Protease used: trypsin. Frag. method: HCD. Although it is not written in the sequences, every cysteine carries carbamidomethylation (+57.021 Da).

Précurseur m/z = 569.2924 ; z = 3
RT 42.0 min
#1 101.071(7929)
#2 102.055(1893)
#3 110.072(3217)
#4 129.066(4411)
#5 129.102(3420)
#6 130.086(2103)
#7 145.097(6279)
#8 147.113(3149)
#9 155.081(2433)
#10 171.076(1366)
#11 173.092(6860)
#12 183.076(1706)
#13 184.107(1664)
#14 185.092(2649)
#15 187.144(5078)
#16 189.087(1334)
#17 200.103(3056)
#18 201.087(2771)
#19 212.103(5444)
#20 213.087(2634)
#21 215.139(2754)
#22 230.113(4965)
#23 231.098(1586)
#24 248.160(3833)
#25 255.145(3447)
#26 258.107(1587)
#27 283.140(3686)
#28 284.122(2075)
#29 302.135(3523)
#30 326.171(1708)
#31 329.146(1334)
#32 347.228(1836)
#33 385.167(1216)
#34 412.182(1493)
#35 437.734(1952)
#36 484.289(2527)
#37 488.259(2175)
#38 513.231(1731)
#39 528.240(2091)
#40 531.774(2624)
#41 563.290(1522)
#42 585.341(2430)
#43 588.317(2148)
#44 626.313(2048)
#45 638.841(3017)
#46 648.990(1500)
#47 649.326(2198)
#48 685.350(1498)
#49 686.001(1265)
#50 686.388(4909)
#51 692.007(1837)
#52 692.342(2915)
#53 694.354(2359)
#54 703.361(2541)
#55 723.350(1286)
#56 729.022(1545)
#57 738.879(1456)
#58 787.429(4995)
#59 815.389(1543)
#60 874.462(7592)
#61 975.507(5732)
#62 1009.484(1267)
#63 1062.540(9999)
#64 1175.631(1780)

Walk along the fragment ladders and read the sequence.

Precursor m/z 569.2924, charge 3+, neutral mass 1704.855 Da.

y ions read from the C-terminal end; the starting point is water plus a proton (19.018):
y1 147.113: +128.095 = K
y2 248.160: +101.047 = T
y3 347.228: +99.068 = V
y4 484.289: +137.061 = H
y6 686.388: +202.099 = a gap consistent with T + T
y7 787.429: +101.041 = T
y8 874.462: +87.033 = S
y9 975.507: +101.045 = T
y10 1062.540: +87.033 = S
y11 1175.631: +113.091 = L/I
Intact peptide (MH+) less the final y ion: 530.23 = a gap of unknown composition

b-ion ladder, read starting at the N-terminus, from a single proton (1.007):
b? 129.066: +128.059 = possibly Q, or A + G (order not shown)
b? 230.113: +101.047 = T

Given the precursor mass, the b ion at 230.113 and the y ion at 1175.631 break bonds that are 301.13 apart: possibly D + W (order not shown)

Combined: <128.059>T<301.13>LSTST<202.099>HVTK. These steps give only the mass of each gap. Any L could be I.

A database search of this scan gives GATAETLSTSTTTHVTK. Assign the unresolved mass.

The gap of 128.059 is GA, calculated 128.059.
The gap of 301.13 is AET, calculated 301.127.
The gap of 202.099 is TT, calculated 202.095.
Whole peptide: calculated 1704.853 Da, measured 1704.855.

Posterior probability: 0.99
Peaks accounted for: 1062.540 -> y10 | 101.071 -> a2 | 874.462 -> y8 | 173.092 -> internal-AT | 145.097 -> internal-AT-28 | 975.507 -> y9 | 212.103 -> b3-18 | 187.144 -> internal-TL-28 | 787.429 -> y7 | 230.113 -> b3 | 686.388 -> y6 | 129.066 -> b2 | 248.160 -> y2 | 283.140 -> b4-18 | 302.135 -> internal-TAE | 129.102 -> y1-18 | 110.072 -> H immonium | 147.113 -> y1 | 638.841 -> y12^2 | 201.087 -> internal-AE | 215.139 -> internal-TL | 213.087 -> internal-ET-18 | 531.774 -> y10^2 | 703.361 -> y13^2 | 484.289 -> y4 | 155.081 -> internal-AT-18 | 694.354 -> y13-18^2 | 488.259 -> y9^2 | 588.317 -> y11^2 | 130.086 -> y1-17 | 284.122 -> internal-TAE-18 | 626.313 -> b7-18 | 437.734 -> y8^2 | 102.055 -> E immonium | 347.228 -> y3 | 1175.631 -> y11 | 513.231 -> b6-18 | 183.076 -> internal-AE-18 | 231.098 -> internal-ET | 563.290 -> p-18^3 | 412.182 -> b5-18 | 738.879 -> y14^2 | 171.076 -> internal-ST-18 | 189.087 -> internal-ST